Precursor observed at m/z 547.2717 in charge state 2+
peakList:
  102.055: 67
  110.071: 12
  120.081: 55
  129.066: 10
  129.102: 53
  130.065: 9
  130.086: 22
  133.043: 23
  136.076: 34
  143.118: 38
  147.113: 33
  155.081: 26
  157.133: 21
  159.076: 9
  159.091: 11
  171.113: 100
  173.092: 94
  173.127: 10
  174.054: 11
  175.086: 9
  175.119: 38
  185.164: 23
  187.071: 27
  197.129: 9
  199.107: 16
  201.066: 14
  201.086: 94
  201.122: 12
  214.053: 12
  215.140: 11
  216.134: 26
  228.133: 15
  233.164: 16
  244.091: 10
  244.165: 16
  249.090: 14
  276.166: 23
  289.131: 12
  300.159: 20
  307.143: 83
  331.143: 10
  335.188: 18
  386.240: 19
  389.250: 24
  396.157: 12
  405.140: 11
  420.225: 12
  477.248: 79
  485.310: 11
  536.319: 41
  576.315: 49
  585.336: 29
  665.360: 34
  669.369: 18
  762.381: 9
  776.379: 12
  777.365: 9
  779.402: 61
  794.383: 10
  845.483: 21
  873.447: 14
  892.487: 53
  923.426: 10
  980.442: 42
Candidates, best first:
- LGEW[+31.9898]VGLC[+57.0215]K (90%)
Molecular formula: C48H76N12O15S
Calculated mass: 1092.5274 Da
Precursor mass error: +1.3 ppm
Backbone bonds with an ion: 8 of 8
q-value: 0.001
Order taken from the database: none
Fragment matches:
imm. E: 102.055
y1-H2O: 129.102
y1-NH3: 130.086
imm. C(cam): 133.043
a2: 143.118
y1: 147.113
imm. W: 159.091
b2: 171.113
y2-H2O: 289.131
y2: 307.143
int GLC[+57.0215]: 331.143
int GEW[+31.9898]: 405.140
y3: 420.225
y4: 477.248
y5: 576.315
y6-NH3: 777.365
y6: 794.383
y7: 923.426
y8: 980.442

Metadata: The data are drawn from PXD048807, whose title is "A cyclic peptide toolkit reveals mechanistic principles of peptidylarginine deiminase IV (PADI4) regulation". Sampled organism(s): Mus musculus. Sample details: strain: E14 mouse embryonic stem cells; material: cell lysate; genotype: stable expression of human PADI4; extract: cyclic peptide pull-down. The digesting enzyme was trypsin. The fragmentation method was HCD, and the measurements were made on Q Exactive.